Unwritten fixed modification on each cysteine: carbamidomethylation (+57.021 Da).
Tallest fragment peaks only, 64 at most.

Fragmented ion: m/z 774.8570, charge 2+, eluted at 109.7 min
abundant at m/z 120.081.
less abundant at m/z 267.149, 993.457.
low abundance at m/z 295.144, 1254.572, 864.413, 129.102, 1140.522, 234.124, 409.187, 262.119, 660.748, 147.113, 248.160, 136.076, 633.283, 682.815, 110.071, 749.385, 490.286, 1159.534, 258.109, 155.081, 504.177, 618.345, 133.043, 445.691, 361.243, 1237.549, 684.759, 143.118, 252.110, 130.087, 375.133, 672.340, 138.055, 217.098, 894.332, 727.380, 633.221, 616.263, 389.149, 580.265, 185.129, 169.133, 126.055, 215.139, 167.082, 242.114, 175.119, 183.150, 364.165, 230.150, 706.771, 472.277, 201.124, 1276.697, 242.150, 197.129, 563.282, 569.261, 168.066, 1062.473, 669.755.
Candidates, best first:
* FFNFEDMQEITK (confidence 0.99)
Mods: none; Elemental formula: C71H101N15O22S; Precursor error: +1.8 ppm; Explained intensity: 70%; Bond coverage: 10 of 11; From protein: NDRG family member 4 (NDRG4, A0AAA9SKQ0); Organism: Bos taurus; Neutral mass: 1547.699 Da; Peptide ends: one end was not made by the enzyme; Order taken from the database: none
Annotation: 120.081 (Imm-F), 129.102 (y1-H2O), 130.087 (y1-NH3), 147.113 (y1), 197.129 (IT-H2O internal), 215.139 (IT internal), 230.150 (y2-H2O), 234.124 (FN-CO internal), 248.160 (y2), 258.109 (QE internal), 262.119 (FN internal), 267.149 (a2), 295.144 (b2), 361.243 (y3), 375.133 (DMQ internal), 389.149 (MQE internal), 409.187 (b3), 472.277 (y4-H2O), 490.286 (y4), 504.177 (EDMQ internal), 618.345 (y5), 749.385 (y6), 864.413 (y7), 993.457 (y8), 1140.522 (y9), 1237.549 (y10-NH3), 1254.572 (y10)

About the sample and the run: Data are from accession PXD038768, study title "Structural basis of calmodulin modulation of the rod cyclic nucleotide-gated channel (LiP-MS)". The biological source of the sample is Bos taurus. Conditions of this sample: material: rod outer segment membranes. The proteins had been digested by trypsin. Fragment spectra were generated by HCD and measured on Orbitrap Exploris 480.